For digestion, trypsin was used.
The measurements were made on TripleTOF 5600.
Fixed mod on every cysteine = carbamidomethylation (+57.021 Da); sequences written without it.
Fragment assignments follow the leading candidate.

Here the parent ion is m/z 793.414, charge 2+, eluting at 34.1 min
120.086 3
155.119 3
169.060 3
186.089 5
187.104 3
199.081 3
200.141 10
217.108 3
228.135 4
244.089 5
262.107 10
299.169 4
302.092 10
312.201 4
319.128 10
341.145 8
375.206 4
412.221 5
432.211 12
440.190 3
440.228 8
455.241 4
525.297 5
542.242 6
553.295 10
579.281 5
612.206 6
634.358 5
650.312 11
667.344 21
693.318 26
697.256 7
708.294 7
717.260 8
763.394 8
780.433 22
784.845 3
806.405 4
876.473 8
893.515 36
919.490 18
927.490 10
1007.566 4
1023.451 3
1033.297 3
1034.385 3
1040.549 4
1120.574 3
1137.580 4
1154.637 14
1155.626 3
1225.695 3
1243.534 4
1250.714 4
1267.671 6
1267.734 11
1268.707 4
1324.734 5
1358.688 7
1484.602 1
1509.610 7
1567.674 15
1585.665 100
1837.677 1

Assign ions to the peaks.
m/z 262.11: y2
m/z 319.13: y3
m/z 432.21: y4
m/z 579.28: y5
m/z 693.32: y6
m/z 806.41: y7
m/z 919.49: y8
m/z 1358.69: y12
m/z 228.14: b2
m/z 667.34: b6
m/z 780.43: b7
m/z 893.52: b8
m/z 1007.57: b9
m/z 1154.64: b10
m/z 1267.73: b11
m/z 1324.73: b12
m/z 244.09: y2-H2O
m/z 650.31: b6-NH3
m/z 763.39: b7-NH3
m/z 876.47: b8-NH3
m/z 1137.58: b10-NH3
m/z 200.14: a2
m/z 186.09: internal GQ
m/z 341.15: internal PEN
m/z 375.21: internal INF

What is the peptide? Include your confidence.
NIPENVLINFIGQD [secure, 99%]

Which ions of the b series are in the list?
b2, b6, b7, b8, b9, b10, b11 and b12.

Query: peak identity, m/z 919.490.
You are looking at y8 at m/z 919.490, which corresponds to the last 8 residues (LINFIGQD), charge 1+.

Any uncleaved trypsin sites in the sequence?
Missed sites: 0.

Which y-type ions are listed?
y2, y3, y4, y5, y6, y7, y8 and y12.